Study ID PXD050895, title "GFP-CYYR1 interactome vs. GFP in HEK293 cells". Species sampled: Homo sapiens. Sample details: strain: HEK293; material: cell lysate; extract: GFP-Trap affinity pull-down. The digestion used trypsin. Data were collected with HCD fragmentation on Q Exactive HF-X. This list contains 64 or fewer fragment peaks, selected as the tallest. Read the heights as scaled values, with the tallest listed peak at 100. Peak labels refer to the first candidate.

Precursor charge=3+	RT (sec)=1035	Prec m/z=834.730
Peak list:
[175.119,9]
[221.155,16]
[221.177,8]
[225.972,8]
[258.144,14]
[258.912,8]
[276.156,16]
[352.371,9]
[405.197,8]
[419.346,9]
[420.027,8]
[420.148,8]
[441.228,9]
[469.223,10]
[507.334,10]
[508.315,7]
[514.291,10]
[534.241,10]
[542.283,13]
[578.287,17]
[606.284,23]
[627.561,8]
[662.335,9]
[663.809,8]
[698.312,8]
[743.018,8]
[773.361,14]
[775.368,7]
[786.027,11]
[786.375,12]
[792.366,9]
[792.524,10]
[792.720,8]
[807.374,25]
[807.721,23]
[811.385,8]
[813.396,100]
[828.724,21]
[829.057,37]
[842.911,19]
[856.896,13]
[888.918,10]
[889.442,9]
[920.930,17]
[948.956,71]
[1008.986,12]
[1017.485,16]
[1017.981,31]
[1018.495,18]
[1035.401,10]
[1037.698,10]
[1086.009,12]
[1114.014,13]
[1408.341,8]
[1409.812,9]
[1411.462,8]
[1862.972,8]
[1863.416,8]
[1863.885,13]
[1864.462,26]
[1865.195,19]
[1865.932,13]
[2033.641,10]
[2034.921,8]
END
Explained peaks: {"276.156": "y2 +EK", "405.197": "y3 +E", "534.241": "y4 +E", "662.335": "y5 +K", "1018.495": "y8 +EVQ", "842.911": "y15 2+", "948.956": "y17 2+ +PD", "1017.485": "y18 2+ +H", "1086.009": "y19 2+ +H", "469.223": "b4", "606.284": "b5 +H", "663.809": "b12 2+", "807.374": "b15 2+ +SAE", "856.896": "b16 2+ +V", "920.930": "b17 2+ +Q", "1114.014": "b20 2+ +KEE", "258.144": "y2-H2O", "773.361": "y6-NH3", "542.283": "b5-CH4SO", "698.312": "b13-H2O 2+", "441.228": "a4", "578.287": "a5", "813.396": "prec-CH4SO 3+", "828.724": "prec-H2O 3+", "829.057": "prec-NH3 3+", "1017.981": "y18 2+ M+1"}
Top candidate: ALM[Oxidation]HHPDRHSGASAEVQKEEEK (secure)
Elemental formula: C103H164N34O37S
Theoretical neutral mass: 2501.1717 Da
Explained intensity: 58%
Cleavages seen: 12 of 21
Source protein: DnaJ homolog subfamily C member 7 (DNAJC7, Q99615)
Location: 405-426
Taxon: Homo sapiens
Neutral mass: 2501.168 Da